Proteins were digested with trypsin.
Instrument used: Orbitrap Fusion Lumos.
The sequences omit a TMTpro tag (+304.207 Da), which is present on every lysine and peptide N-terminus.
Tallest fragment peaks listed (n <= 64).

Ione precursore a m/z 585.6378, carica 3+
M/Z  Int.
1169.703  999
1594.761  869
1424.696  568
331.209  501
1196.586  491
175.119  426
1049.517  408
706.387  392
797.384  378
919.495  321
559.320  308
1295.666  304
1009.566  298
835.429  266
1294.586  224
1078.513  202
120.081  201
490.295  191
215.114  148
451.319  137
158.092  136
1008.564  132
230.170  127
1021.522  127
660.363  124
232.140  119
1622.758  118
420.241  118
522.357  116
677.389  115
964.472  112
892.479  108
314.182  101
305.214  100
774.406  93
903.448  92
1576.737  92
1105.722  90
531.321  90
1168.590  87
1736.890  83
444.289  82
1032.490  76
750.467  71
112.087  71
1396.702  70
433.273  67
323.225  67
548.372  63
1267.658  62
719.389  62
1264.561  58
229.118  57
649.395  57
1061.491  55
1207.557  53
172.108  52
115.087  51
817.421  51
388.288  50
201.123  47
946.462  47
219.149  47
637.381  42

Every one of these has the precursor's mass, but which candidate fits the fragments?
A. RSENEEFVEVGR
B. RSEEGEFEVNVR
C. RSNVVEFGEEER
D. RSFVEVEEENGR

A, i.e. RSENEEFVEVGR.

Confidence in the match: near certain, 99%
Matched peaks: 175.119 = y1, 232.140 = y2, 331.209 = y3, 559.320 = y5, 706.387 = y6, 835.429 = y7, 964.472 = y8, 1078.513 = y9, 1207.557 = y10, 1294.586 = y11, 677.389 = b3, 1049.517 = b6, 1196.586 = b7, 1424.696 = b9, 158.092 = y1-NH3, 215.114 = y2-NH3, 314.182 = y3-NH3, 817.421 = y7-H2O, 946.462 = y8-H2O, 1061.491 = y9-NH3, 531.321 = b2-NH3, 660.363 = b3-NH3, 774.406 = b4-NH3, 903.448 = b5-NH3, 1032.490 = b6-NH3, 649.395 = a3, 1021.522 = a6, 1168.590 = a7, 1396.702 = a9, 201.123 = int(VE-CO), 229.118 = int(VE), 112.087 = imm R-NH3, 120.081 = imm F, 305.214 = whole tag